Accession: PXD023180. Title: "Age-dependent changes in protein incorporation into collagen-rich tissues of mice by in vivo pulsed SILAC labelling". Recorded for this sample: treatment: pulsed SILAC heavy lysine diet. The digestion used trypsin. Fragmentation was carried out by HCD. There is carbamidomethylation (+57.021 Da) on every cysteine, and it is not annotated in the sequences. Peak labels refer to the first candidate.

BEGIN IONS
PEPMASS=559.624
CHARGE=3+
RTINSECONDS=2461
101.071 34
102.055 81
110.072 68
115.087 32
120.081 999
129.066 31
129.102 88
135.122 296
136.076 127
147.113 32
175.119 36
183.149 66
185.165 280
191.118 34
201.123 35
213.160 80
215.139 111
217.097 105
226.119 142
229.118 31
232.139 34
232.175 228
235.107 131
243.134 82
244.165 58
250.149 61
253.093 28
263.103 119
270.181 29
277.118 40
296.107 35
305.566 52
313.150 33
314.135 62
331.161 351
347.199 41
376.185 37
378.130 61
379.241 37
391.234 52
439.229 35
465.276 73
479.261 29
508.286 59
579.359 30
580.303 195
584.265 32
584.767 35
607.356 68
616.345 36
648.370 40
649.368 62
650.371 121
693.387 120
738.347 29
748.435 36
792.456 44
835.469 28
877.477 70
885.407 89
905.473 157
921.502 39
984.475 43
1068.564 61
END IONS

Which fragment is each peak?
331.161,y(3)+ +PQS
465.276,y(4)+ +K(+6.02)
580.303,y(5)+ +D
693.387,y(6)+ +I
347.199,y(6)++
792.456,y(7)+ +V
921.502,y(8)+ +E
1068.564,y(9)+ +F
650.371,y(11)++ +PK(+6.02)
263.103,b(2)+ +FD
378.130,b(3)+ +D
885.407,b(7)+
984.475,b(8)+ +V
313.150,y(3)-H2O+
314.135,y(3)-NH3+
235.107,a(2)+
185.165,internal VI-CO
201.123,internal EV-CO
213.160,internal VI
226.119,internal PQ
229.118,internal EV
232.175,internal PK(+6.02)
250.149,internal DK(+6.02)
277.118,internal FE
376.185,internal FEV
379.241,internal PK(+6.02)F
508.286,internal PK(+6.02)FE
607.356,internal PK(+6.02)FEV
101.071,imm Q
102.055,imm E
120.081,imm F

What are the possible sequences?
FDDPK(+6.02)FEVIDK(+6.02)PQS 0.99

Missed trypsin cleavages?
No site was missed.

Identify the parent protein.
ATP synthase peripheral stalk subunit F6, mitochondrial (Atp5pf, P97450), residues 95 to 108.